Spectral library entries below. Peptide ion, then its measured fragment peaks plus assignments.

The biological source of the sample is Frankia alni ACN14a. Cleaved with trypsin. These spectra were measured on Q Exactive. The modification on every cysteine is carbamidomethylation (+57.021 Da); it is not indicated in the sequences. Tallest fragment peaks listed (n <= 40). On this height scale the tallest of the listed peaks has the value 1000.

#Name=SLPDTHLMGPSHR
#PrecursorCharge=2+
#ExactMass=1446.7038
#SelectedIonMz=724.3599
#m/z, norm. int., ion
624.3014, 1000, y11²⁺
684.3235, 645, y6
173.1286, 519, a2
175.1190, 486, y1
553.2821, 409, y5
797.4034, 394, y7
518.2596, 390, y9²⁺
1247.6008, 275, y11
110.0714, 232, imm(H)
934.4677, 202, y8
496.2662, 188, y4
773.4404, 180, 
615.2984, 172, y11-H2O²⁺
314.1351, 154, internal PDT
933.5048, 137, 
564.2799, 132, internal PDTHL
423.2003, 131, 
185.1289, 130, 
467.7393, 127, y8²⁺
239.1144, 124, internal TH
1035.5206, 124, y9
129.1020, 115, 
509.2705, 114, 
539.3301, 112, 
201.1237, 110, b2
213.0875, 108, internal PD
451.1927, 100, internal PDTH
157.1338, 95, 
468.2996, 93, 
866.4771, 62, 
668.3251, 61, 
715.3707, 58, 
446.2183, 58, 
961.9975, 56, 
536.2789, 56, 
998.0206, 54, 
912.9694, 54, 
147.1130, 53, 
235.1198, 53, 
352.1982, 51, internal THL
Reliability: 99%

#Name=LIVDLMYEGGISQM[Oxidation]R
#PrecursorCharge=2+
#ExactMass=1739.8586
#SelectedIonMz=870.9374
#m/z, norm. int., ion
199.1808, 1000, a2
227.1757, 902, b2
992.4808, 785, y9-CH4SO
1056.4786, 573, y9
441.2719, 555, b4
764.3734, 540, y7
700.3752, 526, y7-CH4SO
1123.5215, 514, y10-CH4SO
328.1871, 513, internal IVD
829.4185, 428, y8-CH4SO
893.4162, 398, y8
473.2455, 368, y4-CH4SO
1187.5212, 359, y10
175.1193, 356, y1
537.2446, 298, y4
1351.6339, 260, y12-CH4SO
342.2030, 192, 
1236.6064, 177, y11-CH4SO
1415.6322, 177, y12
511.2156, 171, 
360.1584, 162, internal DLM
229.1184, 159, internal DL
1450.7028, 157, y13-CH4SO
707.3532, 149, y6
120.0811, 140, 
455.2892, 135, 
226.1191, 126, 
1300.6033, 123, y11
586.3294, 118, y5-CH4SO
572.3149, 113, 
136.0762, 113, imm(Y)
129.1024, 112, 
554.3623, 109, 
185.1654, 107, 
643.3542, 106, y6-CH4SO
1514.7009, 106, y13
201.1237, 105, internal IS
159.0917, 97, 
413.2760, 95, a4
211.1443, 91, 
Reliability: 99%

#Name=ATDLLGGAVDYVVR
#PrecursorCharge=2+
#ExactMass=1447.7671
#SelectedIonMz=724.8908
#m/z, norm. int., ion
935.4944, 1000, y9
288.1188, 468, b3
1048.5789, 343, y10
270.1083, 277, b3-H2O
536.3193, 221, y4
878.4730, 205, y8
401.2032, 188, b4
373.2083, 172, a4
175.1191, 109, y1
155.0815, 82, b2-H2O
750.4142, 81, y6
201.1234, 80, internal DL-CO
229.1181, 69, internal DL
651.3468, 69, y5
330.1656, 67, internal TDL
356.1820, 67, 
821.4507, 64, y7
173.0921, 59, b2
486.2914, 45, a5
199.1808, 37, internal LL-CO
342.2036, 33, internal DLL
383.1927, 33, b4-H2O
185.1282, 33, 
469.2672, 31, 
786.4348, 31, 
274.1872, 30, y2
227.1752, 29, internal LL
1161.6595, 29, y11
1276.6959, 28, y12
885.4996, 28, 
145.0972, 28, a2
468.2836, 26, 
918.4664, 26, y9-NH3
496.2762, 25, b5-H2O
217.0821, 24, internal TD
213.1589, 23, 
314.1346, 21, 
355.1966, 21, 
257.1607, 20, y2-NH3
514.2903, 20, b5
Reliability: 99%